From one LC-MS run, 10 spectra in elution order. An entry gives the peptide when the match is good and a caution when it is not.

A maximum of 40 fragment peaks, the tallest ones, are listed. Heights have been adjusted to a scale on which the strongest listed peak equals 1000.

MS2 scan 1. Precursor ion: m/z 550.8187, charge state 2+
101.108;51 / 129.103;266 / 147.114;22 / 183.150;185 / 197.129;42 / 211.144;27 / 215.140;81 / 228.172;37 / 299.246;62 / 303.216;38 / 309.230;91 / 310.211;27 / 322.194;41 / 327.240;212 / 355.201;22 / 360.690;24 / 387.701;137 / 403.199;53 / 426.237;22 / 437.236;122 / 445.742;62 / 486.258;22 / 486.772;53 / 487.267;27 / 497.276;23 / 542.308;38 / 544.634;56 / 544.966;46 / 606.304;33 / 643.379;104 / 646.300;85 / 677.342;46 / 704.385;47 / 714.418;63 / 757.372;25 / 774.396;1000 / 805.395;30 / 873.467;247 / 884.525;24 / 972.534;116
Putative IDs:
* KVVPAGMDRK [99%]
Molecular formula: C47H85N15O13S; Calculated monoisotopic mass: 1099.6172 Da; Share of listed intensity explained: 73%; Protein's organism: Nitratidesulfovibrio vulgaris
Ion assignments: {"a1": 101.108, "y1-H2O": 129.103, "y1": 147.114, "int VP": 197.129, "b2-NH3": 211.144, "b2": 228.172, "a3": 299.246, "y2": 303.216, "b3-H2O": 309.230, "b3-NH3": 310.211, "b3": 327.240, "y7++": 387.701, "y8++": 437.236, "y9++": 486.772, "p-NH3++": 542.308, "y5": 606.304, "y6": 677.342, "y7-NH3": 757.372, "y7": 774.396, "y8": 873.467, "y9": 972.534}

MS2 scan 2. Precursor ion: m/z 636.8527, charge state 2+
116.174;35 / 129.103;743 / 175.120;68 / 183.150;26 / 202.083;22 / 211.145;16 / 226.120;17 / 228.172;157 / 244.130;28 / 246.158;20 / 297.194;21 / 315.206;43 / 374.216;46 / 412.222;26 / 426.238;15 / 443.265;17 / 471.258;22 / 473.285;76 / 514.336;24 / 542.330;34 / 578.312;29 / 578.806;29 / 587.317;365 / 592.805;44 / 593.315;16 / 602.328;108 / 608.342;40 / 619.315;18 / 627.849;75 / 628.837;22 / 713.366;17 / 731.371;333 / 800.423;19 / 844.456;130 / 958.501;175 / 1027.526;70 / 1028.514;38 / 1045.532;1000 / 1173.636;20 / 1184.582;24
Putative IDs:
* VKSNIEEVQAR [99%]
Molecular formula: C53H93N17O19; Calculated monoisotopic mass: 1271.6834 Da; Share of listed intensity explained: 72%; Protein's organism: Nitratidesulfovibrio vulgaris
Ion assignments: {"y1": 175.120, "int SN": 202.083, "b2-NH3": 211.145, "b2": 228.172, "y2": 246.158, "b3-H2O": 297.194, "b3": 315.206, "y3": 374.216, "b4-NH3": 412.222, "int KSNI": 443.265, "y4": 473.285, "a5": 514.336, "b5": 542.330, "y10-H2O++": 578.312, "y10-NH3++": 578.806, "y10++": 587.317, "y5": 602.328, "p-H2O++": 627.849, "y6-H2O": 713.366, "y6": 731.371, "b7": 800.423, "y7": 844.456, "y8": 958.501, "y9-NH3": 1028.514, "y9": 1045.532, "y10": 1173.636}

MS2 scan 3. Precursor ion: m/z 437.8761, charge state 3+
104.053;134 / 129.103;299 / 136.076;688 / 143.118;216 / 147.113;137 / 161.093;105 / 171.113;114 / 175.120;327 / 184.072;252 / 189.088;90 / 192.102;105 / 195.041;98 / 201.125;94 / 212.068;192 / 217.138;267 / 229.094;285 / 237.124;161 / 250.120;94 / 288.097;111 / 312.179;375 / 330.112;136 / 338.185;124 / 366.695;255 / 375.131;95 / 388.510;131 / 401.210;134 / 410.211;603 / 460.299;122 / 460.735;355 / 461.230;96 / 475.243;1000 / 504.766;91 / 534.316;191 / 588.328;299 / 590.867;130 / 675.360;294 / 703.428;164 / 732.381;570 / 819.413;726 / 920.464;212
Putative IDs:
* NNYTSGSIYHR [99%]
Molecular formula: C56H82N18O19; Calculated monoisotopic mass: 1310.6004 Da; Share of listed intensity explained: 69%; Protein's organism: Nitratidesulfovibrio vulgaris
Ion assignments: {"imm(Y)": 136.076, "int TS-CO": 161.093, "y1": 175.120, "int TS": 189.088, "int SI": 201.125, "b2-NH3": 212.068, "b2": 229.094, "y2": 312.179, "y5++": 338.185, "y6++": 366.695, "b3-NH3": 375.131, "y7-H2O++": 401.210, "y7++": 410.211, "y8++": 460.735, "y3": 475.243, "y4": 588.328, "y5": 675.360, "y6": 732.381, "y7": 819.413, "y8": 920.464}

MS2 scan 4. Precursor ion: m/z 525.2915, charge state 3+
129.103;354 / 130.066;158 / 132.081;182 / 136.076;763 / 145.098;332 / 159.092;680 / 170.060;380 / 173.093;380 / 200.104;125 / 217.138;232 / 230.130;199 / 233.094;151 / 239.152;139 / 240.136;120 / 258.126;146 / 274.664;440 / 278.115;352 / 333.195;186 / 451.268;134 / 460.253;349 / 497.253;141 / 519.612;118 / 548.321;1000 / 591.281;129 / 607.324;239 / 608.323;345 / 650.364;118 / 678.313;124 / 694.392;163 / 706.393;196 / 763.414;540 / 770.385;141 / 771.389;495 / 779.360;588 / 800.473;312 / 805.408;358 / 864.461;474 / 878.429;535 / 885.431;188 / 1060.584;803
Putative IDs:
* WAQKPVTGGTPYIR [99%]
Molecular formula: C73H112N20O19; Calculated monoisotopic mass: 1572.8413 Da; Share of listed intensity explained: 47%; Protein's organism: Nitratidesulfovibrio vulgaris
Ion assignments: {"imm(Y)": 136.076, "imm(W)": 159.092, "int AQ": 200.104, "a2": 230.130, "b2": 258.126, "y4++": 274.664, "y3": 451.268, "b4-NH3": 497.253, "p-NH3+++": 519.612, "y4": 548.321, "y12-NH3++": 650.364, "y13++": 694.392, "y6": 706.393, "y7": 763.414, "y8": 864.461, "y10": 1060.584}

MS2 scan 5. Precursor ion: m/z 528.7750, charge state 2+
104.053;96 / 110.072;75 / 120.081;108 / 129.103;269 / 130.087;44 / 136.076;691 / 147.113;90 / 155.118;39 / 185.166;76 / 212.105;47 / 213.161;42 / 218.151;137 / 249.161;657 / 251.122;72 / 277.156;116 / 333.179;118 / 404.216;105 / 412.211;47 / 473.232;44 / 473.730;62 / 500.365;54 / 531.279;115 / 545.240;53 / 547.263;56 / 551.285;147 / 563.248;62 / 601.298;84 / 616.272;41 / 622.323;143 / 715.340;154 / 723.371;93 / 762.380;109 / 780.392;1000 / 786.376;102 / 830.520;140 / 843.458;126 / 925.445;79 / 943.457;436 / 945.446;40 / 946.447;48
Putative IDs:
* IYGTAFADAK [99%]
Molecular formula: C49H73N11O15; Calculated monoisotopic mass: 1055.5288 Da; Share of listed intensity explained: 72%; Protein's organism: Nitratidesulfovibrio vulgaris
Ion assignments: {"imm(F)": 120.081, "y1-H2O": 129.103, "y1-NH3": 130.087, "imm(Y)": 136.076, "y1": 147.113, "y2": 218.151, "a2": 249.161, "b2": 277.156, "y3": 333.179, "y4": 404.216, "y5": 551.285, "y6": 622.323, "y7": 723.371, "y8-H2O": 762.380, "y8": 780.392, "y9-H2O": 925.445, "y9": 943.457}
Probably mixed in: VRSEGADAVMFGGYHPEASK/4 at m/z 527.76, with y5 531.279, b7 715.340, b8 786.376, y9 945.446

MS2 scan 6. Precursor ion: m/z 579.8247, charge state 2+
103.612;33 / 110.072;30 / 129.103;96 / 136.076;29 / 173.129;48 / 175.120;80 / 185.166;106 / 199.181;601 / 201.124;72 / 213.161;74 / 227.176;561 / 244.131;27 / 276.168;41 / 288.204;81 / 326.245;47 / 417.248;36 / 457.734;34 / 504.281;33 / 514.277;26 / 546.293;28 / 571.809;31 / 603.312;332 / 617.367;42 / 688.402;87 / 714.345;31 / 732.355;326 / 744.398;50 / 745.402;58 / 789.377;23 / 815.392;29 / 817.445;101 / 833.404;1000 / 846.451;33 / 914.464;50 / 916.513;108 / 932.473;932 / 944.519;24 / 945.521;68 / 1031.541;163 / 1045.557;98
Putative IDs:
* LLVTEGEEIR [99%]
Molecular formula: C50H87N13O18; Calculated monoisotopic mass: 1157.6292 Da; Share of listed intensity explained: 81%; Protein's organism: Nitratidesulfovibrio vulgaris
Ion assignments: {"int VT-CO": 173.129, "y1": 175.120, "int LV-CO": 185.166, "a2": 199.181, "int VT": 201.124, "int LV": 213.161, "b2": 227.176, "y2": 288.204, "b3": 326.245, "y3": 417.248, "y8-H2O++": 457.734, "y9-H2O++": 514.277, "y4": 546.293, "y5": 603.312, "y6-H2O": 714.345, "y6": 732.355, "y7-H2O": 815.392, "y7": 833.404, "y8-H2O": 914.464, "y8": 932.473, "y9": 1045.557}

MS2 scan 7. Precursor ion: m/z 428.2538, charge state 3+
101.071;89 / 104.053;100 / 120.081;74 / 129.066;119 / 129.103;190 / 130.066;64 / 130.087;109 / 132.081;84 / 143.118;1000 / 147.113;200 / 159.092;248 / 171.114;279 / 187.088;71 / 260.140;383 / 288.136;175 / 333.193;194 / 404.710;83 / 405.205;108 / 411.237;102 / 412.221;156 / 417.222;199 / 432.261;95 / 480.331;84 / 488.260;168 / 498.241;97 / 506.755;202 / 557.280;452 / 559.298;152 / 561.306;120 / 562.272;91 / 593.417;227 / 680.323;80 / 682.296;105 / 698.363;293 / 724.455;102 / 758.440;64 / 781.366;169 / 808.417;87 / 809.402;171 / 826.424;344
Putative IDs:
* RPLLLMAAGANR [90%]
Molecular formula: C55H99N19O14S; Calculated monoisotopic mass: 1281.7340 Da; Share of listed intensity explained: 14%; Protein's organism: Nitratidesulfovibrio vulgaris
Ion assignments: {"imm(M)": 104.053, "y4": 417.222, "b4": 480.331, "y5": 488.260, "y6": 559.298, "b5": 593.417, "b6": 724.455}
Probably mixed in: AVTWQHEVWK/3 at m/z 428.56, with y1 147.113, b2 171.114, y2 333.193, y3 432.261, y4 561.306, y5 698.363, y6 826.424

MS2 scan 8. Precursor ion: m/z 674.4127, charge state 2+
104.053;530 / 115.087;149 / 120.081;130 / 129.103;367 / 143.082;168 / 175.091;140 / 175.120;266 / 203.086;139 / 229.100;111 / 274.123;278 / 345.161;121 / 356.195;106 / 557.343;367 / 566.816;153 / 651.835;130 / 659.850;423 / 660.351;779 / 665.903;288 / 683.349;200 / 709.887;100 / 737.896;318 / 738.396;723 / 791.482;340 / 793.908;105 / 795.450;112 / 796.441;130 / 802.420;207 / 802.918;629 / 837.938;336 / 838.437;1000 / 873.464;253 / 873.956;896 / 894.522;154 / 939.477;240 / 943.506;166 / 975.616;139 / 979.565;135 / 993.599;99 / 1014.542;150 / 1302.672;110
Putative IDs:
* RLVPLPDAIPTR [90%]
Molecular formula: C61H106N18O16; Calculated monoisotopic mass: 1346.8034 Da; Share of listed intensity explained: 13%; Protein's organism: Nitratidesulfovibrio vulgaris
Ion assignments: {"y1": 175.120, "y3-NH3": 356.195, "y5": 557.343, "p-NH3++": 665.903, "b7": 791.482, "y9": 979.565}

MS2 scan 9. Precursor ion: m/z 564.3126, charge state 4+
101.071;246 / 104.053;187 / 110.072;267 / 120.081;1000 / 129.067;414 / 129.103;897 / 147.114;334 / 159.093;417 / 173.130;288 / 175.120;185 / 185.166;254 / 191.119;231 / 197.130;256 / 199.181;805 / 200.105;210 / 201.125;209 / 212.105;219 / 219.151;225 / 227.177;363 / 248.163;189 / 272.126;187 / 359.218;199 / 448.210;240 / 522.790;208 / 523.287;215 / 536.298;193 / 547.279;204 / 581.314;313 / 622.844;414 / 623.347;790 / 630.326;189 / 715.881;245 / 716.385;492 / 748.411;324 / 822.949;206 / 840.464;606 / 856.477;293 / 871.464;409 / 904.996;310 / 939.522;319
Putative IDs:
* AGAFVEALKDAELVNDHITLK [90%]
Molecular formula: C101H164N26O32; Calculated monoisotopic mass: 2253.2005 Da; Share of listed intensity explained: 34%; Protein's organism: Methanococcus maripaludis
Ion assignments: {"a2": 101.071, "imm(H)": 110.072, "imm(F)": 120.081, "b2": 129.067, "y1-H2O": 129.103, "y1": 147.114, "b3": 200.105, "y13++": 748.411, "y7": 840.464, "y16++": 904.996}

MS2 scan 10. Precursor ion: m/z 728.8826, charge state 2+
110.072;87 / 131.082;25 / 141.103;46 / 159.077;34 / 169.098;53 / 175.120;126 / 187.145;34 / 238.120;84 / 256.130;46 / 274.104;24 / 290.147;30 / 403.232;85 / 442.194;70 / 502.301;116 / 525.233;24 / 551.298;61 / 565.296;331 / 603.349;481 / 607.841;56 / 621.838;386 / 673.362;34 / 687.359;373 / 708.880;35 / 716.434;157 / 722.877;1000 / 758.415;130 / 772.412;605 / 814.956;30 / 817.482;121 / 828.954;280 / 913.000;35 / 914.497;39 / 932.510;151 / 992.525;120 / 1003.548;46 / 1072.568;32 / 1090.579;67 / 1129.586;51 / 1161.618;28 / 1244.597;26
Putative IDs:
* VIDFSAFYELPR [55%]
* RSETRHSTVDLR [10%]
* another sequence or form [35%]
Ion assignments, taking the likeliest candidate: {"y1": 175.120, "y9++": 565.296, "y9": 1129.586, "y10": 1244.597}
Probably mixed in: LYRPFSVEHLMAVLPASADTITVLDR/4 at m/z 729.40, with y2 290.147, y3 403.232, y4 502.301, y5 603.349, y6 716.434, y7 817.482, y8 932.510, b8 992.525, y9 1003.548, y10 1090.579, y11 1161.618

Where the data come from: Species listed for the study: Nitratidesulfovibrio vulgaris str. Hildenborough and Methanococcus maripaludis S2. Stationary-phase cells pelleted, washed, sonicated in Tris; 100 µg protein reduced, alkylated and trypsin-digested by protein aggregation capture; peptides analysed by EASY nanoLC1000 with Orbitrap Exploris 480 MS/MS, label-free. Conditions of this sample: material: whole cells; medium: CCMA medium, anaerobic, 37 °C; time: stationary phase. The digest was prepared with trypsin. Instrument: Orbitrap Exploris 480, HCD.